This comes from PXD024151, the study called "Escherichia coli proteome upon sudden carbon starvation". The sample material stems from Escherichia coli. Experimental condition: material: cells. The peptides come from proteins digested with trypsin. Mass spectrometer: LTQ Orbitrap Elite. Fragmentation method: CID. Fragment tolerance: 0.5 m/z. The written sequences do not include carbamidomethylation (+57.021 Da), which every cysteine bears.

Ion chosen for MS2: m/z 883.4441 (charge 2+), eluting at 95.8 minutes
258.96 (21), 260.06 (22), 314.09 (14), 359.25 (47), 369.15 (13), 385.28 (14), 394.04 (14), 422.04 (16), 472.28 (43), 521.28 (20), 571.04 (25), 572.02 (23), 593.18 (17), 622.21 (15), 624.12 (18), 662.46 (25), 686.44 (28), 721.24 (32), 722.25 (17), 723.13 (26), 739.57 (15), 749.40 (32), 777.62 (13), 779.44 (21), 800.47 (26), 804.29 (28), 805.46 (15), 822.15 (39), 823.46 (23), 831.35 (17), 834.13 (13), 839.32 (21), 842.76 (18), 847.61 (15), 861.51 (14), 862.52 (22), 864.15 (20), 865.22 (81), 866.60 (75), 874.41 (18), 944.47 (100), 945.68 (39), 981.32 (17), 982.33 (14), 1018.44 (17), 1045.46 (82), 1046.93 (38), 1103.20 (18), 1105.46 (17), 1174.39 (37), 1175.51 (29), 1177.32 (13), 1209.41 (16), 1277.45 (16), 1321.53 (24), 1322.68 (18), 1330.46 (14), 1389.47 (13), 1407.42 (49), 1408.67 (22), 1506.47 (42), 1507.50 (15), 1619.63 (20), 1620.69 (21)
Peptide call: VVDMM(ox)ETGSNDVLVIK (fairly high, 90%) or VVDM(ox)METGSNDVLVIK (very low, 5%)
Too few site-determining ions to place the modification firmly.
Precursor error: +5.6 ppm
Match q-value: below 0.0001
From protein: Ribosome maturation factor RimM (rimM, P0A7X8)
Protein positions: 127-142
Protein's organism: Escherichia coli
Assignments under the best match: 944.47 y(9); 1045.46 y(10); 1407.42 b(13); 359.25 y(3); 472.28 y(4); 1506.47 b(14); 822.15 b(7); 1174.39 y(11); 721.24 b(6); 1175.51 y(11) isotope; 686.44 y(6); 804.29 b(7)-H2O; 800.47 y(7); 1321.53 y(12); 260.06 y(2); 1620.69 b(15) isotope; 1619.63 b(15); 874.41 precursor-H2O++; 1322.68 y(12) isotope; 722.25 b(6) isotope; 1277.45 b(12)-NH3; 1507.50 b(14) isotope; 805.46 b(7)-H2O isotope; 314.09 b(3); 834.13 y(15)++; 1389.47 b(13)-H2O; 1177.32 b(11)-H2O